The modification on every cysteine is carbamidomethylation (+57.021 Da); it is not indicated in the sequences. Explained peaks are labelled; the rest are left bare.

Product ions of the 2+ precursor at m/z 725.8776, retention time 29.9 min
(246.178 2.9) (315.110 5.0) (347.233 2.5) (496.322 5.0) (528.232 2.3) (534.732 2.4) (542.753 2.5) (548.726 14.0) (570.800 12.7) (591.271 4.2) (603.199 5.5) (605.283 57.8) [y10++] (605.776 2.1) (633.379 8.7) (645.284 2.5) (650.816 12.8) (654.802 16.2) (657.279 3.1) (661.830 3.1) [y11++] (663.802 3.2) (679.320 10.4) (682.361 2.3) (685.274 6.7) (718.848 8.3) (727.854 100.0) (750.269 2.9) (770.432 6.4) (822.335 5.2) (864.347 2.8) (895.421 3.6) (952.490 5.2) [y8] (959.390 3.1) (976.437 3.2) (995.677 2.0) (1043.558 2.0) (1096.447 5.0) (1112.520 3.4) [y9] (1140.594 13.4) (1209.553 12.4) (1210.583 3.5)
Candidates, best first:
* KIPCSEEFLLSK	fairly high
Modified residues: only the fixed ones
Molecular formula: C65H107N15O20S
Calculated mass: 1449.7538 Da
Precursor mass error: -9.0 ppm
Bonds covered: 4 of 11
Precursor neutral mass: 1449.741 Da

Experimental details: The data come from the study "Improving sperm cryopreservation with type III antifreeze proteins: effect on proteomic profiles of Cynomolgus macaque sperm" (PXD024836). Enzyme used for proteolysis: trypsin. Mass spectrometer used: timsTOF Pro.